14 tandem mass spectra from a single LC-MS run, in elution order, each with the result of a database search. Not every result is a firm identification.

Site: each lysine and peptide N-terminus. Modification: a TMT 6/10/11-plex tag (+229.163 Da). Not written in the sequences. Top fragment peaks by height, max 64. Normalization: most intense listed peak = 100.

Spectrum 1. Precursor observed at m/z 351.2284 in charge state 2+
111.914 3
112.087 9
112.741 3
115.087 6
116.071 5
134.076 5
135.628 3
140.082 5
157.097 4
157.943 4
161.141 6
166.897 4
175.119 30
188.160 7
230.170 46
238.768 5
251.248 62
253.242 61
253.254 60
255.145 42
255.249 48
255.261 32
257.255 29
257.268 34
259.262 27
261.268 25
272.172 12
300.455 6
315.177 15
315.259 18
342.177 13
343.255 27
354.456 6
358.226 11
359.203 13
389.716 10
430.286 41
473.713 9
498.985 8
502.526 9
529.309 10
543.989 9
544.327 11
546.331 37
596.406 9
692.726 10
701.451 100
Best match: no peptide assigned

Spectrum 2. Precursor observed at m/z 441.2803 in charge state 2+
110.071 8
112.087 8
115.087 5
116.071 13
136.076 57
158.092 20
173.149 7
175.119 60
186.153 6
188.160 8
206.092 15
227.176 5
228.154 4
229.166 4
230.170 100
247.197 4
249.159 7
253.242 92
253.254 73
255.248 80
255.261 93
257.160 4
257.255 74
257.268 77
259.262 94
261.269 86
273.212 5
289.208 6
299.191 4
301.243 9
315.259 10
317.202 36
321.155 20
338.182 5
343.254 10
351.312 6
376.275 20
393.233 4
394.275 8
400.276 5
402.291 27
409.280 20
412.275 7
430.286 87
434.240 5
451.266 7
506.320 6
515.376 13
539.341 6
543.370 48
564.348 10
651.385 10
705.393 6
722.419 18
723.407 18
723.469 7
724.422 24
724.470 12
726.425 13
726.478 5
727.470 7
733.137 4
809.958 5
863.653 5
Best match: no peptide assigned

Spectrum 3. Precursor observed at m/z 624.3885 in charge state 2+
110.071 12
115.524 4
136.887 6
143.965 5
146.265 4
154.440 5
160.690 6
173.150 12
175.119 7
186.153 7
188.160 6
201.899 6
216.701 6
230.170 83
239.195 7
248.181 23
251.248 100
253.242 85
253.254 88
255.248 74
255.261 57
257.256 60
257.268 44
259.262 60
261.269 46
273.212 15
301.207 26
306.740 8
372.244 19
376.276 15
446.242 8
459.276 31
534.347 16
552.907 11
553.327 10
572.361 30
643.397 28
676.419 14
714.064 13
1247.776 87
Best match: AASLAAASK, high, 90%
PTMs: only the fixed ones; Calculated mass: 1246.7651 Da; Order taken from the database: A7-S8
Peaks accounted for: 376.276: y1; 534.347: y3; 676.419: y5; 301.207: b1; 372.244: b2; 459.276: b3; 572.361: b4; 643.397: b5; 273.212: a1; 1247.776: prec; 230.170: tag ion

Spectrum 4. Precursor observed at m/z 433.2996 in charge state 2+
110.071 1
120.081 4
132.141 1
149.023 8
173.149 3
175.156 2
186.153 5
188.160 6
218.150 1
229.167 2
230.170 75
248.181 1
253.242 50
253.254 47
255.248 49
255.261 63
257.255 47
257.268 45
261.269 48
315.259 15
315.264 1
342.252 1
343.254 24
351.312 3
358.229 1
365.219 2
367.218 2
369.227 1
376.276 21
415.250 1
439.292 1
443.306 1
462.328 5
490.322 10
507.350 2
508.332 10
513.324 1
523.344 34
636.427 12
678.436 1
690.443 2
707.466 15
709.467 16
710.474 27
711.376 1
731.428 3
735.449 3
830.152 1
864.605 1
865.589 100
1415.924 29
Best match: no reliable match

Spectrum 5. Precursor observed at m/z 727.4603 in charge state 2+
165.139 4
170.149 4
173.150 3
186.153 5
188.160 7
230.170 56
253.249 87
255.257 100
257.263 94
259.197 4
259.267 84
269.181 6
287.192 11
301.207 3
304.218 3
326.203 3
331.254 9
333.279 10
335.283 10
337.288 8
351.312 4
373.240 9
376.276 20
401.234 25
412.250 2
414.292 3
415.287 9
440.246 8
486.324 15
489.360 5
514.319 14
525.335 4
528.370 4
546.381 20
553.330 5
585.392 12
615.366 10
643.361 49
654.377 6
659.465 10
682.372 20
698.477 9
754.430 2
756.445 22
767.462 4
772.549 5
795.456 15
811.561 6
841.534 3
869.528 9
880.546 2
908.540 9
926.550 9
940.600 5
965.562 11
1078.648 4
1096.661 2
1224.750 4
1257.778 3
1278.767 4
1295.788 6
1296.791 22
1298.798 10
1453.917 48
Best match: VSHEILLGK, moderate, 70%
Peaks accounted for: 376.276: y1; 546.381: y3; 659.465: y4; 772.549: y5; 553.330: b3; 682.372: b4; 795.456: b5; 908.540: b6; 1078.648: b8; 415.287: y2-H2O; 528.370: y3-H2O; 525.335: a3; 654.377: a4; 767.462: a5; 880.546: a6; 1453.917: prec; 230.170: tag ion

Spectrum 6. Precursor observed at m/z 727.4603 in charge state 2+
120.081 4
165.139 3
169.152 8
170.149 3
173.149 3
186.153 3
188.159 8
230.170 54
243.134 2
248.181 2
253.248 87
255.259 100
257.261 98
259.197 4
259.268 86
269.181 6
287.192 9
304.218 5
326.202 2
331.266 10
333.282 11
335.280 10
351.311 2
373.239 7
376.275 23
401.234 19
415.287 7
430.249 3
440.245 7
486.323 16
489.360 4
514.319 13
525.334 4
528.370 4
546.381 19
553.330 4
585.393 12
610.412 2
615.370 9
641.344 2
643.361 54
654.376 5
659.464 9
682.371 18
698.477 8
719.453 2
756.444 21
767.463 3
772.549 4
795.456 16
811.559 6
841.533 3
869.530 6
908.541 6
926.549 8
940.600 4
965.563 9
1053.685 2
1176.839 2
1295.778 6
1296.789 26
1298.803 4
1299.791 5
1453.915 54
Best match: VSHEILLGK, moderate, 75%
Peaks accounted for: 376.275: y1; 546.381: y3; 659.464: y4; 772.549: y5; 553.330: b3; 682.371: b4; 795.456: b5; 908.541: b6; 415.287: y2-H2O; 528.370: y3-H2O; 525.334: a3; 654.376: a4; 767.463: a5; 1453.915: prec; 230.170: tag ion

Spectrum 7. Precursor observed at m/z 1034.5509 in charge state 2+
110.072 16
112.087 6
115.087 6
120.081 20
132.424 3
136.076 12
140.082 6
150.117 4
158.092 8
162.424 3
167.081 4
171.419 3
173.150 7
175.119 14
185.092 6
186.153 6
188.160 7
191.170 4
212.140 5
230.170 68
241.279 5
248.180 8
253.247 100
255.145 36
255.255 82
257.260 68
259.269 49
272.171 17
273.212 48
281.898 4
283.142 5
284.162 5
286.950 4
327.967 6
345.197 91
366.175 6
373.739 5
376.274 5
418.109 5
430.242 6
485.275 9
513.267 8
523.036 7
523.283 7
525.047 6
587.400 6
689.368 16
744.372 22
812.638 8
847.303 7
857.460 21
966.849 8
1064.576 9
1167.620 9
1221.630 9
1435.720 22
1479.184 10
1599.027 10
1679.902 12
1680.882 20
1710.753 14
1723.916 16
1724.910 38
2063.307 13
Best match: DPSTNLFYTSLGIGTPR, high, 85%
PTMs: only the fixed ones; Calculated mass: 2067.0840 Da; Order taken from the database: P2-N5, Y8-I13, G14-T15
Peaks accounted for: 175.119: y1; 272.171: y2; 430.242: y4; 1064.576: y10; 1723.916: y16; 345.197: b1; 744.372: b5; 857.460: b6; 158.092: y1-NH3; 255.145: y2-NH3; 513.267: internal PSTNL; 112.087: Imm-R-NH3; 120.081: Imm-F; 136.076: Imm-Y; 230.170: tag ion

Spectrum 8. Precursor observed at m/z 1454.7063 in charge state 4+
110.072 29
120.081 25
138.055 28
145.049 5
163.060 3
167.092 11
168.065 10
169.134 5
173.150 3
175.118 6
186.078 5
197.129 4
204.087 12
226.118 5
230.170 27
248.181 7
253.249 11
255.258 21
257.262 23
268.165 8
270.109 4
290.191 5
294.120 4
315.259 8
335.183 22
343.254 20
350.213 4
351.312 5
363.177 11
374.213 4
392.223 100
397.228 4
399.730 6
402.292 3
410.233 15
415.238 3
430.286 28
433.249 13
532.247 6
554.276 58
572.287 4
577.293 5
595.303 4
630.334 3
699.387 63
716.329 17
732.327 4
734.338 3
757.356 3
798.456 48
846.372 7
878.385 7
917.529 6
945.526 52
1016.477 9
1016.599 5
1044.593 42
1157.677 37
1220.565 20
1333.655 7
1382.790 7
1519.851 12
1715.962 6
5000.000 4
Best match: unknown

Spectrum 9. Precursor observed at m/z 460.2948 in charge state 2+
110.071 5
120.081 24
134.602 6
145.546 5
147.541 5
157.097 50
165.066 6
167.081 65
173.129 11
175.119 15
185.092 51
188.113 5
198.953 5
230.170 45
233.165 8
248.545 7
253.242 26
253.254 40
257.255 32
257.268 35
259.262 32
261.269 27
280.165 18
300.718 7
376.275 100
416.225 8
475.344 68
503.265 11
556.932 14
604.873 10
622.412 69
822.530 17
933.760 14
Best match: unknown

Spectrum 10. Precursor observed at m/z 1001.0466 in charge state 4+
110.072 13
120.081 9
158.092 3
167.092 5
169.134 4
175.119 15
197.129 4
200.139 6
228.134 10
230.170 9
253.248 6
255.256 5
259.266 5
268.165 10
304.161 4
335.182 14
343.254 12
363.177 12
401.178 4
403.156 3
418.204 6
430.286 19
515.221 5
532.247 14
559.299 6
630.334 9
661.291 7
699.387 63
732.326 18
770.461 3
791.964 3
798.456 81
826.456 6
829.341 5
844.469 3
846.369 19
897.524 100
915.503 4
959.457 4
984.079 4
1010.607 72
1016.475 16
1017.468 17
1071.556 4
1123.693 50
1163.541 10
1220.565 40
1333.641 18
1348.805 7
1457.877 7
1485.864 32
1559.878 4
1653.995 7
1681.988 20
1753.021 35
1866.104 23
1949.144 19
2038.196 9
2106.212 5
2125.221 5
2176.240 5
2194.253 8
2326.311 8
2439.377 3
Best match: unknown
Several fragments fit a peptide of similar m/z: LSPGDVVIIPAGHPVAITASSNLNLLGFGINAENNER (4+), giving 175.119: y1; 304.161: y2; 418.204: y3; 430.286: b2; 532.247: y4; 661.291: y5; 699.387: b5; 732.326: y6; 798.456: b6; 846.369: y7; 897.524: b7; 959.457: y8; 1010.607: b8; 1016.475: y9; 1123.693: b9; 1163.541: y10; 1220.565: y11; 1333.641: y12; 1348.805: b12; 1485.864: b13; 1681.988: b15; 1753.021: b16; 1866.104: b17; 2038.196: b19; 2125.221: b20; 2326.311: b22; 2439.377: b23

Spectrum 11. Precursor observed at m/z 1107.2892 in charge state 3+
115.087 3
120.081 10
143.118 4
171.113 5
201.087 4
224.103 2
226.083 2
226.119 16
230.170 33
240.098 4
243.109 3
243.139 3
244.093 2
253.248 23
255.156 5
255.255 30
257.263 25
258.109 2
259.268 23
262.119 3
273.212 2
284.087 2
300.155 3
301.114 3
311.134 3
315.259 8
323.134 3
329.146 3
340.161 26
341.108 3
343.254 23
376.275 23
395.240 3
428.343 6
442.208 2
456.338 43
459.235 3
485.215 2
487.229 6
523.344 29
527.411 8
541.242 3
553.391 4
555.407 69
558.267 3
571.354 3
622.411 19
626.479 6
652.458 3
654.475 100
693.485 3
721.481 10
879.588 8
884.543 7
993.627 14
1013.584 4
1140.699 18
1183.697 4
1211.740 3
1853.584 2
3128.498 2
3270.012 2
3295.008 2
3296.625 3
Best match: none found

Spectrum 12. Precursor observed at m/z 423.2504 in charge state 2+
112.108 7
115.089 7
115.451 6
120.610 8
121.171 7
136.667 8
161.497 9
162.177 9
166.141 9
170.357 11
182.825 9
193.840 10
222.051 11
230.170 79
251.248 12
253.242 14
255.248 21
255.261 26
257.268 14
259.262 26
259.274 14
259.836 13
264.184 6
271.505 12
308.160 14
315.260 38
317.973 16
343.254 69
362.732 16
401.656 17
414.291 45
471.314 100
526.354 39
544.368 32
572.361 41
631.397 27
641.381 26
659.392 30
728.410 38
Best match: unidentified

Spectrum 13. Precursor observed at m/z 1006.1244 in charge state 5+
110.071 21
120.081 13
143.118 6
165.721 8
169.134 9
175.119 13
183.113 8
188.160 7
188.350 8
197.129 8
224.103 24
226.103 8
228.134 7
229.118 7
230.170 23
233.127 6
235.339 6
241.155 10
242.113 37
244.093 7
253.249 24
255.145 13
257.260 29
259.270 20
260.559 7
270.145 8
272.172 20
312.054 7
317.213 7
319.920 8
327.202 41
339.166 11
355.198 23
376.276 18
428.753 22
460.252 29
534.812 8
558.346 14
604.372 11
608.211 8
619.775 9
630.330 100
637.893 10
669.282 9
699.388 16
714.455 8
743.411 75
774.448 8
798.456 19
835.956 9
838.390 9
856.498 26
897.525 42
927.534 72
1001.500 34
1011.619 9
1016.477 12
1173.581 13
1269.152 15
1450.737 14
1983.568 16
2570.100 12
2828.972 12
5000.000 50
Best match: no peptide assigned

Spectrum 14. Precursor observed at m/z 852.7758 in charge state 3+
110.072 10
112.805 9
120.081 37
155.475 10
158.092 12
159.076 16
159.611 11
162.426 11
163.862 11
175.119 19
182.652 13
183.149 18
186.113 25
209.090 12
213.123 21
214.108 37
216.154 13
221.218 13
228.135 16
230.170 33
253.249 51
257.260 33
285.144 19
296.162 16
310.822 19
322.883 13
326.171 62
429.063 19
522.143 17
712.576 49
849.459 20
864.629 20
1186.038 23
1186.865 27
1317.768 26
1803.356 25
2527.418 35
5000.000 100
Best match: unidentified

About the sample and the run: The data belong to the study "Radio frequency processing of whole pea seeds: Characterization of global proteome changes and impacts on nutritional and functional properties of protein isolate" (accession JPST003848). The sample derives from Lathyrus oleraceus subsp. oleraceus. The sample: material: seed protein isolate. Proteins were proteolysed with trypsin. Note that the instrument was Q Exactive.